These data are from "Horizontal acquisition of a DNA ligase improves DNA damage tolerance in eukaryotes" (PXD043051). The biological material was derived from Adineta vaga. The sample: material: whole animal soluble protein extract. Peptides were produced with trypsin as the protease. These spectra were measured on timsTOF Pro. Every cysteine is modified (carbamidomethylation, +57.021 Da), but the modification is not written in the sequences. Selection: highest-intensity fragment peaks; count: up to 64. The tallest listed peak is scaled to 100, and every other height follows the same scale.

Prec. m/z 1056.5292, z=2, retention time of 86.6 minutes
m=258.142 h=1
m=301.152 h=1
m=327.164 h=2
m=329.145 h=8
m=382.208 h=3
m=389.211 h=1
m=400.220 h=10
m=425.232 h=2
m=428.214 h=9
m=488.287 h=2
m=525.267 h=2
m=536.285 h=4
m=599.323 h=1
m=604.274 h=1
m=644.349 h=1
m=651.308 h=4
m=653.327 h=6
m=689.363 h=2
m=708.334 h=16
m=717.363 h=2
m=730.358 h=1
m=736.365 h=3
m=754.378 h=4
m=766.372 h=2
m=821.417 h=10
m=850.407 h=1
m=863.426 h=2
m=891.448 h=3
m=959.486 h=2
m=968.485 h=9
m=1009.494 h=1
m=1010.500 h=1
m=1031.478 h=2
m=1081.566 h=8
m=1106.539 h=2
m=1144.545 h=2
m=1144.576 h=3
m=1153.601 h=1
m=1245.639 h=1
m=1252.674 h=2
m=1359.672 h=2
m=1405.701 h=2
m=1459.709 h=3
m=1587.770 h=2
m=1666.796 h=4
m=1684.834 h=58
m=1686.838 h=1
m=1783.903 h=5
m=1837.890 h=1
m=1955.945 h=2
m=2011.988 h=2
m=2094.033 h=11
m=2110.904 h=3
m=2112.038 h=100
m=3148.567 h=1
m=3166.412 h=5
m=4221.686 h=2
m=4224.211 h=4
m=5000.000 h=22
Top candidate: VGGDVPQTNYLFLGDFVDR
Posterior probability: 99%
Molecular formula: C96H142N24O30; Precursor mass error: +5.4 ppm; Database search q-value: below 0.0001; Measured neutral mass: 2111.044 Da; Residues the ladder does not order: V1-G2, G3-D4, N9-Y10, V17-R19
Fragment ions:
| m/z | ion |
|---|---|
| 389.211 | y3 |
| 536.285 | y4 |
| 651.308 | y5 |
| 708.334 | y6 |
| 821.417 | y7 |
| 968.485 | y8 |
| 1081.566 | y9 |
| 1459.709 | y12 |
| 730.358 | y12 2+ |
| 1587.770 | y13 |
| 1684.834 | y14 |
| 1783.903 | y15 |
| 1955.945 | y17 |
| 329.145 | b4 |
| 428.214 | b5 |
| 525.267 | b6 |
| 653.327 | b7 |
| 754.378 | b8 |
| 1031.478 | b10 |
| 1144.576 | b11 |
| 736.365 | b8-H2O |
| 850.407 | b9-H2O |
| 301.152 | a4 |
| 400.220 | a5 |
| 2112.038 | precursor |
| 327.164 | PQT internal |
| 604.274 | PQTNY internal |